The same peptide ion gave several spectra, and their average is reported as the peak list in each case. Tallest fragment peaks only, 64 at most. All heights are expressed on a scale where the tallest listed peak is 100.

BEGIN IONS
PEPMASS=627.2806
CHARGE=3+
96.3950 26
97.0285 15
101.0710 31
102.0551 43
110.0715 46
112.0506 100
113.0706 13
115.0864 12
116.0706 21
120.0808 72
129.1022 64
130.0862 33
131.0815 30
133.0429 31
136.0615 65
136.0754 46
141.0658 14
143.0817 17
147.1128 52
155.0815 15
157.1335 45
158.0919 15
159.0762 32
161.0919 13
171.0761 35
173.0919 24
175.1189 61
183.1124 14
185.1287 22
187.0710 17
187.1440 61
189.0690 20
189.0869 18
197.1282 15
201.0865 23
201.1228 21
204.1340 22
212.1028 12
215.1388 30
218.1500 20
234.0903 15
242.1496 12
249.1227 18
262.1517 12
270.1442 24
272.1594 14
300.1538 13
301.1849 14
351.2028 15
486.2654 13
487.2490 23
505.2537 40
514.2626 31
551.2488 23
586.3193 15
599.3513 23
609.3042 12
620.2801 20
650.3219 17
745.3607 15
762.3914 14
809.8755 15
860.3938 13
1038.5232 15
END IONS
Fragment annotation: y1 = 175.1189, y4 = 505.2537, y5 = 620.2801, y12^2+ = 745.3607, y13^2+ = 809.8755, y14^2+ = 860.3938, y1-NH3 = 158.0919, y4-H2O = 487.2490, a1 = 133.0429, a2 = 234.0903, imm Q = 101.0710, imm E = 102.0551
Peptide candidates:
1. C(cam)TEEQIRDEVN(deam)GC(cam)IR (prob. 90%)
Chemical formula: C73H122N24O30S2 | Theoretical neutral mass: 1878.8200 Da | Share of listed intensity explained: 19% | Bonds covered: 6 of 14 | Protein match: Threonine--tRNA ligase (thrS, P0A8M3) | Taxon: Escherichia coli

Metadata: The sample derives from Escherichia coli. Fragmentation was done with HCD.